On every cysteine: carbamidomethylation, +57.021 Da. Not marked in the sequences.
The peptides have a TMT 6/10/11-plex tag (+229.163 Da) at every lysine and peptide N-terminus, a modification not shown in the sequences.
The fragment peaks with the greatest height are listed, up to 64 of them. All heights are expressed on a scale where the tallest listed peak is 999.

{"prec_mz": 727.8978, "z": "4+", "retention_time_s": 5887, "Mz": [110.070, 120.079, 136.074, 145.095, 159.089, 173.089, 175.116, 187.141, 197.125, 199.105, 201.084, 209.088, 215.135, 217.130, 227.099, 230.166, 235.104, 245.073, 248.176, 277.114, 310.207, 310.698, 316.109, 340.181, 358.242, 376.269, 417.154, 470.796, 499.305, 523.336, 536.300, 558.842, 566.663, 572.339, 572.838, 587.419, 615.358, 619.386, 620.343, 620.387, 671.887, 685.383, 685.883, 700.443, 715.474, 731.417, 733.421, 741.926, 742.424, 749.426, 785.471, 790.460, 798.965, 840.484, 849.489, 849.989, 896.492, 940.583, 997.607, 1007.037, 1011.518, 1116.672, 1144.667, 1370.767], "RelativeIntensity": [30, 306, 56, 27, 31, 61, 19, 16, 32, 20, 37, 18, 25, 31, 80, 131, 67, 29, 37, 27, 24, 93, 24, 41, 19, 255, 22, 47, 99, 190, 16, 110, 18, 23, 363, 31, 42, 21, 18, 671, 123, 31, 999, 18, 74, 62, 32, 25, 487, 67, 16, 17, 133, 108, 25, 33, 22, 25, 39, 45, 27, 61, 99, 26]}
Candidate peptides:
1. KQPQGFPEILTAEDFEPFK [99%]
Calculated monoisotopic mass: 2907.5991 Da
Precursor error: -12.7 ppm
Explained intensity: 87%
Protein: Myocardin-related transcription factor B (Mrtfb, P59759)
Species: Mus musculus
Measured neutral mass: 2907.562 Da
Residues whose order the peaks leave open: P3-Q4, P7-E8, A12-E13
Ions assigned: imm. F (120.079), internal-TA-CO (145.095), internal-TA (173.089), internal-LT-CO (187.141), internal-LT-H2O (197.125), internal-PE-CO (199.105), internal-AE (201.084), internal-PE-H2O (209.088), internal-LT (215.135), internal-PE (227.099), whole tag (230.166), internal-ED (245.073), internal-FE (277.114), y3 2+ (310.698), internal-AED (316.109), internal-PEI (340.181), b2 2+ (358.242), y1 (376.269), internal-TAED (417.154), b4 2+ (470.796), b5 2+ (499.305), y2 (523.336), b6 2+ (572.838), b1 (587.419), y3 (620.387), b8 2+ (685.883), b2 (715.474), y4-H2O (731.417), b9-H2O 2+ (733.421), b9 2+ (742.424), y4 (749.426), b10-NH3 2+ (790.460), b10 2+ (798.965), b11-H2O 2+ (840.484), b11 2+ (849.489), b11 2+ iso1 (849.989), y5 (896.492), b4 (940.583), b5 (997.607), b14 2+ (1007.037), y6 (1011.518), a6 (1116.672), b6 (1144.667), b8 (1370.767)

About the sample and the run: In terms of species, the sample is from Mus musculus. Striatal proteins digested on S-Trap with trypsin/LysC, TMT 11-plex labelled, pooled, high-pH reversed-phase fractionated into 24 fractions; nanoLC on C18 with Orbitrap Exploris 240 plus FAIMS Pro (CV -45/-60), HCD MS/MS. Sample conditions: run type: fraction series; material: striatum; mixed conditions: vehicle + L-dopa and sitagliptin + L-dopa; fraction: fraction 07. The enzyme used for digestion was trypsin. Mass spectrometer Orbitrap Exploris 240, fragmentation HCD.